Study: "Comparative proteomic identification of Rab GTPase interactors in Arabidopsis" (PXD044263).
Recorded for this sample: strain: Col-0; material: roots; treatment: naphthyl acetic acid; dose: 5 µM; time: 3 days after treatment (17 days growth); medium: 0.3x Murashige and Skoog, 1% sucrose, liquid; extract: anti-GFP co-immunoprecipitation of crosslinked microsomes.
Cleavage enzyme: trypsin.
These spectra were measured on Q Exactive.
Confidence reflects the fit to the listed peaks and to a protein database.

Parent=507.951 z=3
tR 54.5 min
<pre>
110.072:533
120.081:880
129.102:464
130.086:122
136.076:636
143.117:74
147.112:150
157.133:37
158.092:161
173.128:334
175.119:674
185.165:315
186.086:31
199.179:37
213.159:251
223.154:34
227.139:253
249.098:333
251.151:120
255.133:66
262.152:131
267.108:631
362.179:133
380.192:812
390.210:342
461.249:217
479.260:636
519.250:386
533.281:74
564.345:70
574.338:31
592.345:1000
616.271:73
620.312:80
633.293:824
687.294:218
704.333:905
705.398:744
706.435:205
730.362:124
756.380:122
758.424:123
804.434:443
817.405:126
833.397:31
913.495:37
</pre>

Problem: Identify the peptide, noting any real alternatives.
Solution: {"EHIVLLLANEQSR": "very strong"}

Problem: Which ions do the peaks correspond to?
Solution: 175.119 y1, 262.152 y2, 390.210 y3, 519.250 y4, 633.293 y5, 704.333 y6, 817.405 y7, 267.108 b2, 380.192 b3, 479.260 b4, 592.345 b5, 158.092 y1-NH3, 616.271 y5-NH3, 687.294 y6-NH3, 249.098 b2-H2O, 362.179 b3-H2O, 461.249 b4-H2O, 574.338 b5-H2O, 564.345 a5, 185.165 int IV-CO, 186.086 int AN, 213.159 int IV, 223.154 int HI-CO, 251.151 int HI, 110.072 imm(H)

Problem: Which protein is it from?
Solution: Callose synthase 9 (CALS9, Q9SFU6), residues 271 to 283; the same sequence is also encoded elsewhere (other genes: 2).